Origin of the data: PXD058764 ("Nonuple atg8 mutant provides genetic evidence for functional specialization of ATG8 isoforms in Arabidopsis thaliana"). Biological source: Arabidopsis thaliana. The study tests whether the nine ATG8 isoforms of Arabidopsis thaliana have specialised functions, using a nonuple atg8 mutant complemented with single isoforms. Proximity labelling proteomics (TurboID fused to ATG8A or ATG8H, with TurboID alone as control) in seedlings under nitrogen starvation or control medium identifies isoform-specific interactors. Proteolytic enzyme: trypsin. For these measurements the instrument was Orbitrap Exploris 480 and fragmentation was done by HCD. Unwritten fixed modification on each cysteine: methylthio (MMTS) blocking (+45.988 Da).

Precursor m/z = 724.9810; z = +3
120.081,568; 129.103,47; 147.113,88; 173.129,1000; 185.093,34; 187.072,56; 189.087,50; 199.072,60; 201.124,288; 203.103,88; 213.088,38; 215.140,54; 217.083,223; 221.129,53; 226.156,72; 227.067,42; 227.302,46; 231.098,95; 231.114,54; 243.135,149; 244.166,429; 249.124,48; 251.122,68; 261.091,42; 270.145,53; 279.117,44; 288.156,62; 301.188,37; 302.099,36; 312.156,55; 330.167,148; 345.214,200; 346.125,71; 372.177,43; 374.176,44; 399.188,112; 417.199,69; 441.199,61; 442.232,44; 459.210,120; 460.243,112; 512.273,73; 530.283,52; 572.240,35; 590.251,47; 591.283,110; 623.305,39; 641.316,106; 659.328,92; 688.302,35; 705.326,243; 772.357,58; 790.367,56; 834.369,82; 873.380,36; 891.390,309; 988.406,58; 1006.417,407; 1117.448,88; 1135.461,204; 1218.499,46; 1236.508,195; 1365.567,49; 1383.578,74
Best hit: SLSELEMFTEDGENMDTPK (99%)
Precursor error: -1.2 ppm; Explained intensity: 95%; Bonds covered: 17 of 18
Annotated peaks: immonium F 120.081, y1-18 129.103, y1 147.113, a2 173.129, int. GE 187.072, int. SE-28 189.087, int. SE-18 199.072, b2 201.124, int. TE-28 203.103, int. TE-18 213.088, int. EL-28 215.140, int. SE 217.083, int. FT-28 221.129, y2-18 226.156, int. TE 231.098, int. FT-18 231.114, int. EL 243.135, y2 244.166, int. FT 249.124, int. MF-28 251.122, int. EM 261.091, b3-18 270.145, int. MF 279.117, b3 288.156, int. EDG 302.099, int. LSE-18 312.156, int. LSE 330.167, y3 345.214, int. TED 346.125, int. ELE 372.177, int. LEM 374.176, b4-18 399.188, b4 417.199, y4-18 442.232, int. SELE 459.210, y4 460.243, b5-18 512.273, b5 530.283, y5 591.283, b6-18 641.316, b6 659.328, y6-17 688.302, y6 705.326, b7-18 772.357, b7 790.367, y7 834.369, y8-18 873.380, y8 891.390, y9-18 988.406, y9 1006.417, y10-18 1117.448, y10 1135.461, y11-18 1218.499, y11 1236.508, y12-18 1365.567, y12 1383.578